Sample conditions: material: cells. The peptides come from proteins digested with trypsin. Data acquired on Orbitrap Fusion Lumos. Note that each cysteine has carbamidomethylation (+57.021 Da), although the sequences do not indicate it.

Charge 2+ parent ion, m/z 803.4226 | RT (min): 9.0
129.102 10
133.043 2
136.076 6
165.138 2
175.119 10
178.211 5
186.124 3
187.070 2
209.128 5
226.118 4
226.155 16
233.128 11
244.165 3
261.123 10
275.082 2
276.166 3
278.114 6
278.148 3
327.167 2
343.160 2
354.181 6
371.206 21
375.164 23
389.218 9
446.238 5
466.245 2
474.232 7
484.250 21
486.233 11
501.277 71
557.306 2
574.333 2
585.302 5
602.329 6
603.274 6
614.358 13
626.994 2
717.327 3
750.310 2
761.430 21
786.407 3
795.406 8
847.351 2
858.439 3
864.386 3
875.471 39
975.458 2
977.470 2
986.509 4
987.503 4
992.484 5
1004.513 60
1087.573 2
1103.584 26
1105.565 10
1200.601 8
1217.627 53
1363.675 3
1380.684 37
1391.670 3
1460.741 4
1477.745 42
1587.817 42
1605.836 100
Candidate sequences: {"KPYNVENFIPQTR": "99%"}
Mods: none; Formula: C73H112N20O21; Calculated mass: 1604.8311 Da; Error: -0.3 ppm; Neutral mass: 1604.831 Da; Residues the ladder does not order: P10-Q11
Peaks accounted for:
129.102 10 ?
133.043 2 ?
136.076 6 immonium Y
165.138 2 ?
175.119 10 y1+
178.211 5 ?
186.124 3 ?
187.070 2 ?
209.128 5 b2-NH3+
226.118 4 int. PQ
226.155 16 b2+
233.128 11 int. PY-CO
244.165 3 ?
261.123 10 int. PY
275.082 2 ?
276.166 3 y2+
278.114 6 int. YN
278.148 3 ?
327.167 2 int. PQT
343.160 2 int. NVE
354.181 6 ?
371.206 21 b3-H2O+
375.164 23 int. PYN
389.218 9 b3+
446.238 5 ?
466.245 2 ?
474.232 7 int. PYNV
484.250 21 y4-NH3+
486.233 11 b4-NH3+
501.277 71 y4+
557.306 2 ?
574.333 2 a5+
585.302 5 b5-NH3+
602.329 6 b5+
603.274 6 int. PYNVE
614.358 13 y5+
626.994 2 ?
717.327 3 ?
750.310 2 ?
761.430 21 y6+
786.407 3 ?
795.406 8 ?
847.351 2 ?
858.439 3 y7-NH3+
864.386 3 ?
875.471 39 y7+
975.458 2 b8-NH3+
977.470 2 ?
986.509 4 y8-H2O+
987.503 4 ?
992.484 5 b8+
1004.513 60 y8+
1087.573 2 ?
1103.584 26 y9+
1105.565 10 b9+
1200.601 8 y10-NH3+
1217.627 53 y10+
1363.675 3 ?
1380.684 37 y11+
1391.670 3 ?
1460.741 4 ?
1477.745 42 y12+
1587.817 42 ?
1605.836 100 precursor+